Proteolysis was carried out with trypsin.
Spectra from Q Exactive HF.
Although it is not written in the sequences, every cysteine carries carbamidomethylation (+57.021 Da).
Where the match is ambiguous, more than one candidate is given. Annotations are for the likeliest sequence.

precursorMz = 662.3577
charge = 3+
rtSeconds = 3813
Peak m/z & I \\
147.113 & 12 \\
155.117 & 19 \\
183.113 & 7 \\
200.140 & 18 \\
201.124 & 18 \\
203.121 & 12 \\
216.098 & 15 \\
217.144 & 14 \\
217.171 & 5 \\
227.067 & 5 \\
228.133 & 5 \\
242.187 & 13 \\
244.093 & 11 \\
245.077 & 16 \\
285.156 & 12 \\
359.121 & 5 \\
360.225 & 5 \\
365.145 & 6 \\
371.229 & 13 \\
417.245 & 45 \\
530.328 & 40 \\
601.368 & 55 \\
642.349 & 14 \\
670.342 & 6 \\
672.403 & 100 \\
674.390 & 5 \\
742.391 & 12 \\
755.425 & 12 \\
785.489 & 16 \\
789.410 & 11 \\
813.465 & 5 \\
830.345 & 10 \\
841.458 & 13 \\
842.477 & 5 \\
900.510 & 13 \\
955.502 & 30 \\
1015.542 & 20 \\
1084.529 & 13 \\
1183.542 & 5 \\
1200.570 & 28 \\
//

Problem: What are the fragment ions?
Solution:
m/z 672.403: y7
m/z 601.368: y6
m/z 417.245: y4
m/z 530.328: y5
m/z 1200.570: b11
m/z 1015.542: y10
m/z 201.124: internal SL
m/z 785.489: y8
m/z 216.098: internal SQ
m/z 642.349: b6
m/z 242.187: b2
m/z 371.229: b3
m/z 900.510: y9
m/z 755.425: b7
m/z 147.113: y1
m/z 285.156: internal LGN
m/z 244.093: internal QD
m/z 183.113: internal SL-H2O
m/z 1183.542: b11-NH3
m/z 360.225: y3
m/z 359.121: internal QDD

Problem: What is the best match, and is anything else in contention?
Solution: LKQ[+0.9840]PSSLSQDDIAALGNVK, 0.98

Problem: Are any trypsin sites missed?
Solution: Number missed: 1, directly after K2.